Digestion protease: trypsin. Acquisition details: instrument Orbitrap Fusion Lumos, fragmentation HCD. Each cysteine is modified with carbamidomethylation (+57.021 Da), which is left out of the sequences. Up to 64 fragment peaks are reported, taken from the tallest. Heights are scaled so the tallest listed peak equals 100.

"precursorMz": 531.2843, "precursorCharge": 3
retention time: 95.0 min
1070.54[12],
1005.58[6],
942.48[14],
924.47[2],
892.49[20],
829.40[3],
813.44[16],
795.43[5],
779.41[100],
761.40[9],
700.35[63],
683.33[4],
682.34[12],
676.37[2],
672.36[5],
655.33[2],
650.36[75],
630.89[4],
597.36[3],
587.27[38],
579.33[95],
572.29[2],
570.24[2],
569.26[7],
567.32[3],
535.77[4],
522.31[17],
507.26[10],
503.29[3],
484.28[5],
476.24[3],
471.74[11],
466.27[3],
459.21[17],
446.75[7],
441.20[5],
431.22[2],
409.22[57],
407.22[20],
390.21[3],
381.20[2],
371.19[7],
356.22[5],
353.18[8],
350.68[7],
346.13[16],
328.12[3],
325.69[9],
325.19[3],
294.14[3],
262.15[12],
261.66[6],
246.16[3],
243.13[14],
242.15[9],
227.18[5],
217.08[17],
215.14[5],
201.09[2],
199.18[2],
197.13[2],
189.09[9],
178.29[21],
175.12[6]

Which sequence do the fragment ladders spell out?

Given a precursor m/z of 531.2843 and a charge of 3+, the neutral mass equals 1590.831 Da.

For the y series, read from the C-terminus and start from water plus a proton (19.018):
y1 175.12: +156.10 = R
y2 262.15: +87.03 = S
y3 409.22: +147.07 = F
y4 522.31: +113.09 = L/I
y5 579.33: +57.02 = G
y6 650.36: +71.03 = A
y7 779.41: +129.05 = E
y8 892.49: +113.08 = L/I
y9 1005.58: +113.09 = L/I
Gap from the last y ion to MH+: 586.26 = residues not identified by this step

With a proton (1.007) as the starting point, the b ladder from the N-terminus reads:
b2 217.08: +216.07 = a gap that fits D + T, or E + S (order open)
b3 346.13: +129.05 = E
b4 459.21: +113.08 = L/I
b5 587.27: +128.06 = Q
b6 700.35: +113.08 = L/I
b7 813.44: +113.09 = L/I
b8 942.48: +129.04 = E
b(n) 1070.54: +128.06 = a gap that fits Q, or A + G (order open)

Result: (216.07 Da)ELQLLEAGLFSR, incomplete where a mass is shown. L = Leu or Ile.

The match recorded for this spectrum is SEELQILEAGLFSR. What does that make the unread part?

- SE: calculated 216.075, observed 216.07
Total: 1590.825 Da calculated, 1590.831 Da from the precursor.

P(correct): 0.99
Peak labels:
  175.12 y1
  262.15 y2
  409.22 y3
  522.31 y4
  261.66 y4++
  579.33 y5
  650.36 y6
  325.69 y6++
  779.41 y7
  390.21 y7++
  892.49 y8
  446.75 y8++
  1005.58 y9
  503.29 y9++
  567.32 y10++
  217.08 b2
  346.13 b3
  459.21 b4
  587.27 b5
  700.35 b6
  813.44 b7
  942.48 b8
  1070.54 b10
  761.40 y7-H2O
  381.20 y7-H2O++
  328.12 b3-H2O
  441.20 b4-H2O
  569.26 b5-H2O
  570.24 b5-NH3
  682.34 b6-H2O
  683.33 b6-NH3
  795.43 b7-H2O
  924.47 b8-H2O
  189.09 a2
  431.22 a4
  672.36 a6
  199.18 int IL-CO
  201.09 int EA
  215.14 int EL-CO
  227.18 int IL
  242.15 int LQ
  243.13 int EL
  353.18 int ELQ-H2O
  356.22 int ILE
  371.19 int ELQ
  484.28 int ELQI